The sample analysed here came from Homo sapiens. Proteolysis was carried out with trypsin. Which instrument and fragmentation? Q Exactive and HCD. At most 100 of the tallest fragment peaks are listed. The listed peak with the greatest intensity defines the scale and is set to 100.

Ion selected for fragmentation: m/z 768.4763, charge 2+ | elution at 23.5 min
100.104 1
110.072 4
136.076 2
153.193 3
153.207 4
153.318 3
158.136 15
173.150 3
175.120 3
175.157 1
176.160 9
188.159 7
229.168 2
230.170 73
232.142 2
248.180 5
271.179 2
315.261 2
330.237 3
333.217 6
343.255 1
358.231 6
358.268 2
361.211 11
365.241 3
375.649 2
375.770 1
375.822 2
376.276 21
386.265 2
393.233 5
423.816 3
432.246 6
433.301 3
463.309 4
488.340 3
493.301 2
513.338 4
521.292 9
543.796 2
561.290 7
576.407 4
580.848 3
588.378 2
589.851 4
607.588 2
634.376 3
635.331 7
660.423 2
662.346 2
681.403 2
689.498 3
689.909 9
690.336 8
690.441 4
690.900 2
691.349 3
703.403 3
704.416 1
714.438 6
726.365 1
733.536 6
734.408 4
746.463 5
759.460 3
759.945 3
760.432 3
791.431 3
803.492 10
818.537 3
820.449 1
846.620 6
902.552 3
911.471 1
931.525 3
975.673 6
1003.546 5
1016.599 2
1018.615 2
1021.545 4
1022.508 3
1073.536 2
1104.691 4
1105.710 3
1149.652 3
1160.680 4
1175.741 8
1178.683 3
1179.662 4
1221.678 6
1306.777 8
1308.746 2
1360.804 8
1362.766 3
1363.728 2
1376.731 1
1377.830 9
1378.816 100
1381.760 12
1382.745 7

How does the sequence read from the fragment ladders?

The precursor, m/z 768.4763 with charge state 2+, has neutral mass 1534.938 Da.

y series, C-terminal end first, starting from the mass of water plus a proton (19.018):
y1 376.276: +357.258 = K(+229.16)
y2 733.536: +357.260 = K(+229.16)
y3 846.620: +113.084 = L/I
y4 975.673: +129.053 = E
y6 1175.741: +200.068 = a gap, perhaps A + E
Mass difference, last y ion to MH+: 360.20 = M with the terminal +229.16

b ladder as read from the N-terminus, with a proton (1.007) as the base:
b1 361.211: +360.204 = M with the terminal +229.16
b2 432.246: +71.035 = A
b3 561.290: +129.044 = E
b4 690.336: +129.046 = E
b6 1160.680: +470.344 = a gap, perhaps K(+229.16) + L/I
Last b ion to whole peptide (MH+, less water): 357.25 = K(+229.16)

[TMT6plex]-MAEELK[TMT6plex]K[TMT6plex] is the matched peptide, and its calculated mass is 1534.936 Da. These steps cannot tell L from I.

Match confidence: 98%
Matched peaks: y_1 (376.28), y_2 (733.54), y_3 (846.62), y_4 (975.67), y_4(2+) (488.34), y_5 (1104.69), y_6 (1175.74), y_6(2+) (588.38), b_1 (361.21), b_2 (432.25), b_3 (561.29), b_4 (690.34), b_6 (1160.68), b_6(2+) (580.85), y_1-H2O (358.27), a_1 (333.22), p-H2O(2+) (759.46), intact tag (230.17)